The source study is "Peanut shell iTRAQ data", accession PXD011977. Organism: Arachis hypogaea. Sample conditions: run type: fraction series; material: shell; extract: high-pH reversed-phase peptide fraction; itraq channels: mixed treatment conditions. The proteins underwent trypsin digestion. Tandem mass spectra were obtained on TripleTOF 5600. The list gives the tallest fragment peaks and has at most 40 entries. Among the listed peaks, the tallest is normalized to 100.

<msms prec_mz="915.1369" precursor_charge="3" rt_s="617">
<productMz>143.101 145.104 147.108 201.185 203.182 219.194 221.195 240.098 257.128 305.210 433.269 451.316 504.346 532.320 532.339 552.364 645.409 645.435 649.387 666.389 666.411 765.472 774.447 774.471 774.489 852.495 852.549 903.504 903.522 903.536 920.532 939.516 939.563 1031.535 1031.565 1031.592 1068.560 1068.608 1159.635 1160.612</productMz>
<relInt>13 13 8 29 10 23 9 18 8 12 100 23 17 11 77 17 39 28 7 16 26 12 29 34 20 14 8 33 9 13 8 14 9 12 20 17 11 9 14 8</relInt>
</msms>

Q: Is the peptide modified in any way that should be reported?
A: Yes, this peptide carries an iTRAQ 8-plex tag on the N-terminus and an iTRAQ 8-plex tag on K19.

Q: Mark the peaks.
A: [(451.316, "y1"), (552.364, "y2"), (666.411, "y3"), (765.472, "y4"), (852.495, "y5"), (433.269, "b1"), (532.339, "b2"), (645.435, "b3"), (774.471, "b4"), (903.504, "b5"), (1031.565, "b6"), (1159.635, "b7"), (649.387, "y3-NH3"), (504.346, "a2"), (305.210, "cleaved tag")]

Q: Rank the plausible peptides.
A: {"[iTRAQ8plex]-QVLEEQQQDDSAESSVNTK[iTRAQ8plex]": "confident"}

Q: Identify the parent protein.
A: 29 kDa ribonucleoprotein A (Ahy_B09g095072, A0A444XCU1), residues 95 to 113; it is shared, with other genes numbering 1.

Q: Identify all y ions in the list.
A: y1, y2, y3, y4 and y5.

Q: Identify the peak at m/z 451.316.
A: The peak at m/z 451.316 belongs to y1, i.e. the last residue (K), charge 1+.

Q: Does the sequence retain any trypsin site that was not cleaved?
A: It has none.